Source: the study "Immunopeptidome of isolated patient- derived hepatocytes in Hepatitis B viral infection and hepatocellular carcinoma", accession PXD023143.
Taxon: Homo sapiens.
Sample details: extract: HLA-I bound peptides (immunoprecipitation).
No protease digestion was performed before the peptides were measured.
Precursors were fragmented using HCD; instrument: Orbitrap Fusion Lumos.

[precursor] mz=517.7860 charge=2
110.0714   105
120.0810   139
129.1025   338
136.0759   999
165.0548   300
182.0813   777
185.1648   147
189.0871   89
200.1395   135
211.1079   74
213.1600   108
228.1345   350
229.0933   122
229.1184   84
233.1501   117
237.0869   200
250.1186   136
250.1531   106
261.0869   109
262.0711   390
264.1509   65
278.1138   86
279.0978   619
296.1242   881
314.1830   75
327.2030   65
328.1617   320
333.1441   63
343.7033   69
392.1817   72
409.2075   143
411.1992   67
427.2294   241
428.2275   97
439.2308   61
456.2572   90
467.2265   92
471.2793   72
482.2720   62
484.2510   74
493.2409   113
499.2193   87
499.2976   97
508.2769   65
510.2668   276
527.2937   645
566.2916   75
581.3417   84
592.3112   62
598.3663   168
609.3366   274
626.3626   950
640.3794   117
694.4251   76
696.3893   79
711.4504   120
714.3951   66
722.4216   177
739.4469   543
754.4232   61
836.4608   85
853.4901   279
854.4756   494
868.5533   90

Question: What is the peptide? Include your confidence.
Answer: AKNNVVINY
Conf.: 99%

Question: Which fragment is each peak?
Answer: 136.0759 = imm Y; 626.3626 = b6; 296.1242 = y2; 182.0813 = y1; 527.2937 = b5; 279.0978 = y2-NH3; 739.4469 = b7; 228.1345 = int IN; 328.1617 = int NNV; 853.4901 = b8; 510.2668 = b5-NH3; 609.3366 = b6-NH3; 427.2294 = int NNVV; 722.4216 = b7-NH3; 598.3663 = a6; 185.1648 = int VI-CO; 409.2075 = y3; 200.1395 = b2; 229.0933 = int NN; 711.4504 = a7; 213.1600 = int VI; 428.2275 = b4; 499.2976 = a5; 456.2572 = int KNNV; 278.1138 = y2-H2O; 836.4608 = b8-NH3; 314.1830 = b3; 392.1817 = y3-NH3; 411.1992 = b4-NH3; 508.2769 = y4; 327.2030 = int VIN; 264.1509 = b5 2+; 482.2720 = y8 2+

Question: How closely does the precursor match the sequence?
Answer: The calculated value is m/z 517.7851, and the resulting error is +1.7 ppm.